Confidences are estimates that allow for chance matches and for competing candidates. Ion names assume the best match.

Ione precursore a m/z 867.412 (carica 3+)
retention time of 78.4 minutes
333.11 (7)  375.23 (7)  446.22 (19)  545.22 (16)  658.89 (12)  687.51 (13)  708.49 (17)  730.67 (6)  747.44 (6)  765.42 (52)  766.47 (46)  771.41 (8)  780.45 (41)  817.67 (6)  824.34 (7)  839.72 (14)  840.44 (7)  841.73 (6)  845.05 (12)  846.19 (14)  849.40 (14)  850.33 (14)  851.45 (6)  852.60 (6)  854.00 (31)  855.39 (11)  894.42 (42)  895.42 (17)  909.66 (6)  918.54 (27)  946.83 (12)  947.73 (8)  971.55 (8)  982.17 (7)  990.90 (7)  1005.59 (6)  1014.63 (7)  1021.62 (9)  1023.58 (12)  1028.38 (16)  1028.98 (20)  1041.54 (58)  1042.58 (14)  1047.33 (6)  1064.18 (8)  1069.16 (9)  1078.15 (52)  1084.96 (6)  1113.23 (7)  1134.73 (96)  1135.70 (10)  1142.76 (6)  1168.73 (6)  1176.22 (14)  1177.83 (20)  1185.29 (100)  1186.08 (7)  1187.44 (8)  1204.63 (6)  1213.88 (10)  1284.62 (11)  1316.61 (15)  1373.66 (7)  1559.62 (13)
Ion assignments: 333.11 [y3+ +TGR]; 446.22 [y4+ +L]; 545.22 [y5+ +V]; 708.49 [y6+ +Y]; 765.42 [y7+ +G]; 894.42 [y8+ +E]; 1041.54 [y9+ +F]; 1284.62 [y11+ +GW]; 990.90 [y17++]; 1113.23 [y19++ +ML]; 1177.83 [y20++ +E]; 1187.44 [b10+]; 1316.61 [b11+ +E]; 658.89 [b11++]; 1373.66 [b12+ +G]; 687.51 [b12++]; 1559.62 [b13+ +W]; 780.45 [b13++]; 854.00 [b14++ +F]; 918.54 [b15++ +E]; 946.83 [b16++ +G]; 1028.38 [b17++ +Y]; 1078.15 [b18++ +V]; 1134.73 [b19++ +L]; 1185.29 [b20++ +T]; 1213.88 [b21++ +G]; 747.44 [y7-H2O+]; 1023.58 [y9-H2O+]; 982.17 [y17-H2O++]; 1168.73 [y20-H2O++]; 771.41 [b13-H2O++]; 845.05 [b14-H2O++]; 1069.16 [b18-H2O++]; 1176.22 [b20-H2O++]; 1204.63 [b21-H2O++]; 895.42 [y8+ M+1]; 1042.58 [y9+ M+1]
Best match: VM[Oxidation]EMLSEHTLEGWFEGYVLTGR
Reliability: 0.65
Lower-ranked matches: VMEM[Oxidation]LSEHTLEGWFEGYVLTGR (0.35)
Same sequence; the site is what is uncertain.

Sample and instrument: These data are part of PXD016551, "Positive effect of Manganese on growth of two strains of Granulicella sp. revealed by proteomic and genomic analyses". The sample material stems from Granulicella sp. The sample: strain: WH15; genome: CP042596; material: cells (cytosolic protein extract); time: day 4 of growth; medium: PSYL5 medium. Digestion protease: trypsin. Run on LTQ Orbitrap Velos, fragmented with CID. MS2 resolution: low (0.5 m/z tolerance).